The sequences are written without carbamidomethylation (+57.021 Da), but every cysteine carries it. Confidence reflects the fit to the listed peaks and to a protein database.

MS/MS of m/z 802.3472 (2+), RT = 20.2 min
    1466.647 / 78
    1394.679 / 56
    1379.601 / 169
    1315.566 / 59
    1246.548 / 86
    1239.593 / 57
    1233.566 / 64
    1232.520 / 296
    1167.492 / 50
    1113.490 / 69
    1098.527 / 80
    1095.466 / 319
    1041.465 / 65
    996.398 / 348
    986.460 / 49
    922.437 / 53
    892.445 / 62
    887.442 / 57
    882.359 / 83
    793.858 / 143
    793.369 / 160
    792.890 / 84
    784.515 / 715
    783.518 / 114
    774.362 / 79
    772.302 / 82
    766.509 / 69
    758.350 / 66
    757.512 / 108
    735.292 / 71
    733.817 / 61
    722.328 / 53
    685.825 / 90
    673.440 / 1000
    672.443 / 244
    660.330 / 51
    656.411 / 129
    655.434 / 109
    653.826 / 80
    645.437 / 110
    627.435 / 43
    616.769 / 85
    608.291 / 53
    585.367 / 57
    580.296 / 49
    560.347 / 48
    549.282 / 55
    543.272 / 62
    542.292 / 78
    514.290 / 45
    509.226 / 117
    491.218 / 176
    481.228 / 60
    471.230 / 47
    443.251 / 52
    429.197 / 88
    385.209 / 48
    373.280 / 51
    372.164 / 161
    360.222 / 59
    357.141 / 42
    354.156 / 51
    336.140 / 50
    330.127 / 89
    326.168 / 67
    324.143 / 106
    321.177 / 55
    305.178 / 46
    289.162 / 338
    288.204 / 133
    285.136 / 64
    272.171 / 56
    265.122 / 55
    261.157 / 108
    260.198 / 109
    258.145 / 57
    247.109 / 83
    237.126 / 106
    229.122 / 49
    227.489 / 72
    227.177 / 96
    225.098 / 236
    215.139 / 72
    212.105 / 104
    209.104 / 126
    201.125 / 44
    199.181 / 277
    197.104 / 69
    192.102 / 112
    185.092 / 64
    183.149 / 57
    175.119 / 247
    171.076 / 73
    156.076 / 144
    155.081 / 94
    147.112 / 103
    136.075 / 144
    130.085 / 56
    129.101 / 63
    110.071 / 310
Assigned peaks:
y1	175.119
y2	289.162
y4	491.218
y6	735.292
y7	882.359
y8	996.398
y9	1095.466
y10	1232.520
y10^2	616.769
y11	1379.601
y12	1466.647
y12^2	733.817
b2	225.098
b3	372.164
b4	509.226
b5	608.291
b6	722.328
b9	1113.490
b3-H2O	354.156
a2	197.104
a4	481.228
a5	580.296
imm. H	110.071
Rank 1: HSFHVNFEDSDNR, 0.99
Calculated monoisotopic mass: 1602.6811 Da
Intensity explained: 31%
Order taken from the database: E8-D9, S10-D11

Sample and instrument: The sample under study is from Bos taurus. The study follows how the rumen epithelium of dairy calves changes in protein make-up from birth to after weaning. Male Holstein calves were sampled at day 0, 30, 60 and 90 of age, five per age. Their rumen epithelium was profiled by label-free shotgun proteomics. Recorded for this sample: strain: Holstein; material: rumen epithelium. The proteins underwent trypsin digestion. The spectra come from Q Exactive HF, and fragmentation was by HCD.